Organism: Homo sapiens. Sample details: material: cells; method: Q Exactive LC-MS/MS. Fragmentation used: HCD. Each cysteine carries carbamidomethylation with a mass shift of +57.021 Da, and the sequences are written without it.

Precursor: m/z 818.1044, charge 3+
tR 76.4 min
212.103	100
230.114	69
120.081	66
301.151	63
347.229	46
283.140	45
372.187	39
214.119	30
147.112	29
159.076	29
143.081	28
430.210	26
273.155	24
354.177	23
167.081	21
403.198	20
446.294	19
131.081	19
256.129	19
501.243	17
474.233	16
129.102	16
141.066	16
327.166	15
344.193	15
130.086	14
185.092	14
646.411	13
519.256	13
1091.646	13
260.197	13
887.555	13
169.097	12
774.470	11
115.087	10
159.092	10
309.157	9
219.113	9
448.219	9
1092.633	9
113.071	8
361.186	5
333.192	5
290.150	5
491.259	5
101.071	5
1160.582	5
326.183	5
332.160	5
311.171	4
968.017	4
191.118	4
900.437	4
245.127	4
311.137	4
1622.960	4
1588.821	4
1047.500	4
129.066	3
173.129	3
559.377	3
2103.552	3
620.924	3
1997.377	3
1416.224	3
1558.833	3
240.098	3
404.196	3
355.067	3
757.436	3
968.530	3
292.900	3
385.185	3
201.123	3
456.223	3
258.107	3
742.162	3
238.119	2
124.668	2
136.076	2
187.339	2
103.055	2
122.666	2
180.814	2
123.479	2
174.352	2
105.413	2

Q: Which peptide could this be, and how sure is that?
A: ASAAAFPSQRTSWGFLQSLVSIK [99%]

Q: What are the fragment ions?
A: 101.07: imm(Q) | 115.09: int AA-28 | 120.08: imm(F) | 129.10: y1-18 | 130.09: y1-17 | 131.08: a2 | 141.07: b2-18 | 143.08: int AA | 147.11: y1 | 159.08: b2 | 159.09: imm(W) | 167.08: int PS-18 | 173.13: int SL-28 | 185.09: int PS | 191.12: int AF-28 | 201.12: int SL | 212.10: b3-18 | 214.12: int AAA | 219.11: int AF | 230.11: b3 | 245.13: int FP | 260.20: y2 | 273.16: a4 | 283.14: b4-18 | 290.15: int AAF | 301.15: b4 | 332.16: int FPS | 344.19: a5 | 347.23: y3 | 354.18: b5-18 | 361.19: int AAAF | 372.19: b5 | 403.20: int AFPS | 446.29: y4 | 491.26: a6 | 501.24: b6-18 | 519.26: b6 | 559.38: y5 | 646.41: y6 | 774.47: y7 | 887.56: y8 | 1091.65: y10

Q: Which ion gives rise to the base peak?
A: m/z 212.103 is due to b3-18, that is, the first 3 residues (ASA), charge 1+ after loss of water.

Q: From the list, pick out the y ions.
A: y1, y2, y3, y4, y5, y6, y7, y8 and y10.